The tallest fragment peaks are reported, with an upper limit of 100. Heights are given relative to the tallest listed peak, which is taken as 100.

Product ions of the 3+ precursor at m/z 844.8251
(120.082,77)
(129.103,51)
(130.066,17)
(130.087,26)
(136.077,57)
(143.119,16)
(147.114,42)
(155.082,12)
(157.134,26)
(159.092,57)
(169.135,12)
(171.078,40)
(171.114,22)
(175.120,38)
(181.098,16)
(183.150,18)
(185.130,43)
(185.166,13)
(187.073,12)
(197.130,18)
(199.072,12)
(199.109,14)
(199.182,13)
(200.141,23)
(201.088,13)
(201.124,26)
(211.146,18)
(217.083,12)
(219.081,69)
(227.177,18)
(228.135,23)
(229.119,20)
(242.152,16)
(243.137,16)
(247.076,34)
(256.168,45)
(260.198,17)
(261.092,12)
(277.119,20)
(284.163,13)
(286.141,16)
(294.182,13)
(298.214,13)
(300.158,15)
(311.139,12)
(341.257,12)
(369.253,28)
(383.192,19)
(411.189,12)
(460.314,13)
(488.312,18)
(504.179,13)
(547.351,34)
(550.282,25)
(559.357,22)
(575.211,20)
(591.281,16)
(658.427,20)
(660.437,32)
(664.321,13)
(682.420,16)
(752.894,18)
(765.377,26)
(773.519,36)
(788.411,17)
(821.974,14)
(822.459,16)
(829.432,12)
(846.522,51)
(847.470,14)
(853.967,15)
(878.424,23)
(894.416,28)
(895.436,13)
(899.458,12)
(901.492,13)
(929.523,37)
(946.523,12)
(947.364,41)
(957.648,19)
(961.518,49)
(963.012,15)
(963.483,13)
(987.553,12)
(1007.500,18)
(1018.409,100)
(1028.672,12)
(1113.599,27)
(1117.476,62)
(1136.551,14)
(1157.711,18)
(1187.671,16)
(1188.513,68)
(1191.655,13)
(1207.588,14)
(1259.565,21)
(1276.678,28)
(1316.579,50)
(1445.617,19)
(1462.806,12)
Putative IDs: {"LAALLMENKEYVEALALLSTLVK": "high"}
PTMs: none; Calculated mass: 2531.4284 Da; Precursor error: +9.9 ppm; Matched intensity: 25%; Bond coverage: 13 of 22; Measured neutral mass: 2531.453 Da; Residues whose order the peaks leave open: L1-A2, L5-E10, L15-A16, T20-V22
Matched peaks:
136.077 → immonium Y
129.103 → y1-H2O
256.168 → b3
185.130 → b2
147.114 → y1
773.519 → y7
547.351 → y5
660.437 → y6
369.253 → b4
1276.678 → b11
1113.599 → b10
130.087 → y1-NH3
157.134 → a2
957.648 → y9
752.894 → b13(2+)
1157.711 → y11
788.411 → b14(2+)
300.158 → internal-VEA
298.214 → internal-ALL
460.314 → y4
1028.672 → y10
341.257 → y3-H2O

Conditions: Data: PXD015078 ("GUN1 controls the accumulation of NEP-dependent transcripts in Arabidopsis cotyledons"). Biological source: Arabidopsis thaliana. Protease: trypsin. The data come from Q Exactive.